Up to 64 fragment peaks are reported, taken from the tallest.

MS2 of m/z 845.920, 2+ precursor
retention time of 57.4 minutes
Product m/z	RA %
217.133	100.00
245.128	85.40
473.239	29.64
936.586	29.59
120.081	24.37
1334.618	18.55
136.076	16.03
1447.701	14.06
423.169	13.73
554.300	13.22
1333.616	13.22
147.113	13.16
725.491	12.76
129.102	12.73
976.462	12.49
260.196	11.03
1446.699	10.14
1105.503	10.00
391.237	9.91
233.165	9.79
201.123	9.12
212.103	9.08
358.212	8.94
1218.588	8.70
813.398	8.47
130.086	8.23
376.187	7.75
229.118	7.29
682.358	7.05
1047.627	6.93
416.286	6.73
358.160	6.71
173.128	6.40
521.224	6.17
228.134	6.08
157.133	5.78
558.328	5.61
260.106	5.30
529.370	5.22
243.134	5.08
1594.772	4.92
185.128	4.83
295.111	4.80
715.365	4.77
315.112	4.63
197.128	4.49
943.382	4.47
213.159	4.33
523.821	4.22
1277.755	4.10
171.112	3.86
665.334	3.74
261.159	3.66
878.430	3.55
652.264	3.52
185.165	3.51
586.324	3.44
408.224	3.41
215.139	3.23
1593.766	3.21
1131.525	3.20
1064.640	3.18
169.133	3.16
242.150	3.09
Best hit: PFIDLEYMQYMLK (99%)
Molecular formula: C80H119N15O21S2
Calculated mass: 1689.8146 Da
Cleavages seen: 12 of 12
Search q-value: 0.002
Neutral mass: 1689.825 Da
Termini: one end was not made by the enzyme
Peak labels: immonium F (120.081) | y1-H2O+ (129.102) | y1-NH3+ (130.086) | immonium Y (136.076) | y1+ (147.113) | internal ID-CO (201.123) | internal LE-CO (215.139) | a2+ (217.133) | internal ID (229.118) | internal FI-CO (233.165) | internal LE (243.134) | b2+ (245.128) | internal MQ (260.106) | y2+ (260.196) | internal FI (261.159) | internal YM (295.111) | internal DLE (358.160) | b3+ (358.212) | internal FID (376.187) | y3+ (391.237) | internal YMQ (423.169) | b4+ (473.239) | internal DLEY (521.224) | y4+ (554.300) | a5+ (558.328) | b5+ (586.324) | y5-NH3+ (665.334) | y5+ (682.358) | b6+ (715.365) | y6+ (813.398) | b7+ (878.430) | y7+ (976.462) | y8+ (1105.503) | y9+ (1218.588) | y10+ (1333.616) | y10+ M+1 (1334.618) | y11+ (1446.699) | y11+ M+1 (1447.701) | y12+ (1593.766) | y12+ M+1 (1594.772)

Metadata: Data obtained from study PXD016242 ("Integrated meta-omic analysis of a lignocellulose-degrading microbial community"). The sample: organism: SEM1b microbial consortium (Ruminiclostridium thermocellum, Coprothermobacter proteolyticus, Methanothermobacter thermautotrophicus and others); material: cells from culture; medium: spruce cellulose medium; time: 13 h. Peptides were produced with trypsin as the protease. Recorded with HCD fragmentation (instrument: Q Exactive).